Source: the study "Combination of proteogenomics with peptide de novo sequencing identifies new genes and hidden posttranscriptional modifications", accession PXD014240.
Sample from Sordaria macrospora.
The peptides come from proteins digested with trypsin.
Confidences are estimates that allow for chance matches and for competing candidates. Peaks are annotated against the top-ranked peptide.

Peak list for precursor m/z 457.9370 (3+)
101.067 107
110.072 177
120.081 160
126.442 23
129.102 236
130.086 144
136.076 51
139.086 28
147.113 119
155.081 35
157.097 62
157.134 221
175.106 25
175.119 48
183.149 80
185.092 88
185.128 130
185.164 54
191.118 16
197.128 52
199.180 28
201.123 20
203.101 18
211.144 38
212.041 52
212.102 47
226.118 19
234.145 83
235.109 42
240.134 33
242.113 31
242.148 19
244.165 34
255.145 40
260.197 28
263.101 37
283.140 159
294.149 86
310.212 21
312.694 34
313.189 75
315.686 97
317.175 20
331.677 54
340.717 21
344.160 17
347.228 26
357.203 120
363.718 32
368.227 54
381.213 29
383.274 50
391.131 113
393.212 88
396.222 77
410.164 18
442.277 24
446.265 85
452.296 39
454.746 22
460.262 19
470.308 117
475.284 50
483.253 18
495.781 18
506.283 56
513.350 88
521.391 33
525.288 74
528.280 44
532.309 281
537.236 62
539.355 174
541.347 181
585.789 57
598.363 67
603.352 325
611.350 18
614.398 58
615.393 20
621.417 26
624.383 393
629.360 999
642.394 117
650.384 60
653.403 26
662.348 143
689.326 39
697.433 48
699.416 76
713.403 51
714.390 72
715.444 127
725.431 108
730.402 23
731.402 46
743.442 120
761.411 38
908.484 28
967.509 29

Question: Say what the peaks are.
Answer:
129.102 y1-H2O
130.086 y1-NH3
147.113 y1
201.123 y4-NH3(2+)
212.102 internal-PGG
234.145 y2
242.148 internal-GAL
283.140 internal-PGGA
312.694 b6-H2O(2+)
313.189 b6-NH3(2+)
347.228 y3
383.274 b3
396.222 internal-PGGAL
452.296 b4-H2O
470.308 b4
475.284 y5
483.253 internal-PGGALS
513.350 a5
532.309 y6
541.347 b5
611.350 y7-H2O
614.398 a6
624.383 b6-H2O
629.360 y7
642.394 b6
715.444 a7
725.431 b7-H2O
730.402 y8
743.442 b7

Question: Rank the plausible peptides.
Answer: RIISATTPGGALSK
Confidence: 0.99